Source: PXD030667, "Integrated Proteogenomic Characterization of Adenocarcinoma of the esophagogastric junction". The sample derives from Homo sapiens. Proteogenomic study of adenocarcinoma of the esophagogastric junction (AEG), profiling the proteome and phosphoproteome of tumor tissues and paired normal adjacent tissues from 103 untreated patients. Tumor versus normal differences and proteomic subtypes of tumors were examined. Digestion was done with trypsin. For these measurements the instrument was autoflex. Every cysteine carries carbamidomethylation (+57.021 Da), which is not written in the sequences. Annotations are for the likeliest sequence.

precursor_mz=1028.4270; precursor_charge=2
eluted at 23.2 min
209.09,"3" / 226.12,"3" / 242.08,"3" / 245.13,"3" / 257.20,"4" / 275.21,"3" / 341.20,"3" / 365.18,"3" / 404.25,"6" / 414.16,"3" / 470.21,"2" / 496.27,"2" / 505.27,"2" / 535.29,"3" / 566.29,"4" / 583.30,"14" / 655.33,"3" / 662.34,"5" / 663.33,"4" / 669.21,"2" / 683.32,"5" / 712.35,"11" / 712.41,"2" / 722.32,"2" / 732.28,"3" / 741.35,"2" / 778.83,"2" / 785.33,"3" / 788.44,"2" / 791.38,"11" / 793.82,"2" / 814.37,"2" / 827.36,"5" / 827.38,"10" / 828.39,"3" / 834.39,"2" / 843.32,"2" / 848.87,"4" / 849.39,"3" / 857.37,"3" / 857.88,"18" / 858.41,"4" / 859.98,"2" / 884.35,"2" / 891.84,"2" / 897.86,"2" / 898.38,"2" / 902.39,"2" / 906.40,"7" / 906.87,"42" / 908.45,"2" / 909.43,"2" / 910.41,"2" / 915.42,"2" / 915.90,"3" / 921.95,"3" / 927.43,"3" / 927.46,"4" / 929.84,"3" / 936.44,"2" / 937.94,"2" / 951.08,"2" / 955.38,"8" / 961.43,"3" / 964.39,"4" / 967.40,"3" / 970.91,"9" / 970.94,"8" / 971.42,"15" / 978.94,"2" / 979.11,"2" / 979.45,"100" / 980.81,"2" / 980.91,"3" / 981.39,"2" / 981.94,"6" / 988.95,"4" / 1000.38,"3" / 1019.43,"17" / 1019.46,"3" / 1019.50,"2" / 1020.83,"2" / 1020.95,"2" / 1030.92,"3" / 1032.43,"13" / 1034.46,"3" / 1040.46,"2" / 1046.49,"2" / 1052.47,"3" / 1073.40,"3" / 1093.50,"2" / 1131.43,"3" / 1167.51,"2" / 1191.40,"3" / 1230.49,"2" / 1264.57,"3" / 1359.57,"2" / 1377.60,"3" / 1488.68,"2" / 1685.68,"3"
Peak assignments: 226.12 [b2-H2O+]; 257.20 [y2-H2O+]; 275.21 [y2+]; 404.25 [y3+]; 566.29 [b5-NH3+]; 583.30 [b5+]; 662.34 [y5+]; 683.32 [int. PEIEDV]; 712.35 [b6+]; 791.38 [y6+]; 793.82 [y13++]; 827.38 [b7+]; 857.88 [y15-H3PO4++]; 897.86 [y15-H2O++]; 898.38 [y15-NH3++]; 906.40 [y7+]; 906.87 [y15++]; 909.43 [b8-NH3+]; 921.95 [y16-H3PO4++]; 955.38 [b16++]; 970.91 [y16++]; 971.42 [y16++ 13C]; 979.45 [p-H3PO4++]; 1019.43 [p-H2O++]; 1032.43 [y9-H3PO4+]; 1052.47 [b10-H3PO4+]; 1073.40 [y8+]; 1167.51 [b11-H3PO4+]; 1488.68 [y13-H3PO4+]
Peptide candidates: {"DKPEIEDVGS(ph)DEEEEKK": "99%"}
Formula: C81H131N20O40P; Theoretical neutral mass: 2054.8569 Da; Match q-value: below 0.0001; Residues whose order the peaks leave open: P3-E4, V8-G9